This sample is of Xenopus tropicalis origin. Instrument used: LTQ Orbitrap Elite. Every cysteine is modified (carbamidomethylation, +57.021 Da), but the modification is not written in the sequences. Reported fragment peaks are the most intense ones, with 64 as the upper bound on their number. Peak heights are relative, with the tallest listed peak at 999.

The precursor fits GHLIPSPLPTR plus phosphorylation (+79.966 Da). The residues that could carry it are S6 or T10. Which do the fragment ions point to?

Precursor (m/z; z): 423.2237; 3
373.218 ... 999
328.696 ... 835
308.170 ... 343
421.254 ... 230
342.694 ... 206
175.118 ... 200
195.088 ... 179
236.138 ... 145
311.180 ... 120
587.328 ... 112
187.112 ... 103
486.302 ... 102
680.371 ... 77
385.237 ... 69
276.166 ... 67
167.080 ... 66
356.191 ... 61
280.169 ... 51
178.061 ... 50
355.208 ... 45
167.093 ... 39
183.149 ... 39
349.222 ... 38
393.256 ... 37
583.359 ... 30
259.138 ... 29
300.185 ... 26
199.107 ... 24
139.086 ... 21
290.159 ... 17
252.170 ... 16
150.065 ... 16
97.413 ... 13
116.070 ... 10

Checked against y3(2+) at 187.112, y3 at 373.218 and y4 at 486.302: S6 fits, no fit for T10. Position of the modification: S6. Written out: GHLIPS[+79.9663]PLPTR.

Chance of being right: 99%
Interpreted peaks:
| m/z | ion |
|---|---|
| 167.093 | a2 |
| 175.118 | y1 |
| 187.112 | y3(2+) |
| 195.088 | b2 |
| 199.107 | internal PT |
| 259.138 | y2-NH3 |
| 276.166 | y2 |
| 290.159 | b3-H2O |
| 308.170 | b3 |
| 342.694 | b7-H3PO4(2+) |
| 355.208 | y3-H2O |
| 356.191 | y3-NH3 |
| 373.218 | y3 |
| 393.256 | a4 |
| 421.254 | b4 |
| 486.302 | y4 |
| 583.359 | y5 |
| 587.328 | b6-H3PO4 |